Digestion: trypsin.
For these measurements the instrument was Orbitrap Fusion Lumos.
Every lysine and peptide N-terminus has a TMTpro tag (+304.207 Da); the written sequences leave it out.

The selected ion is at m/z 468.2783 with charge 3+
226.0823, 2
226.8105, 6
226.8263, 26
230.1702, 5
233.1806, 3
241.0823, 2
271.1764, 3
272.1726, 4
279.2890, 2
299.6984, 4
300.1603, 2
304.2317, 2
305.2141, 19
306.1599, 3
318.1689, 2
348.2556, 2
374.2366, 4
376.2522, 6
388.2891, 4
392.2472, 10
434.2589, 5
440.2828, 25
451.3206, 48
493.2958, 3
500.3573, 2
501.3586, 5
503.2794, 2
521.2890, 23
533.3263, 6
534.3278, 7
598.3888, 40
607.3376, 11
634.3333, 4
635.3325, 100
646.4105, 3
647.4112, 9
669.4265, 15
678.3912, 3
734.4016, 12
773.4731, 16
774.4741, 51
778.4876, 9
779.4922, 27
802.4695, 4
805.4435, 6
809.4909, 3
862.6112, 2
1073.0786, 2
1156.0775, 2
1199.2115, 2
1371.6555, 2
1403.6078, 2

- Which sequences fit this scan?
  SENVAFK, almost certain, 99%

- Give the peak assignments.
  * 635.33 = b3
* 451.32 = y1
* 598.39 = y2
* 521.29 = b2
* 305.21 = intact tag
* 669.43 = y3
* 734.40 = b4
* 607.34 = a3
* 392.25 = b1
* 805.44 = b5
* 299.70 = y2^2+
* 493.30 = a2
* 503.28 = b2-H2O

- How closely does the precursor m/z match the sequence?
  The mass error is +1.3 ppm, as the calculated m/z is 468.2777.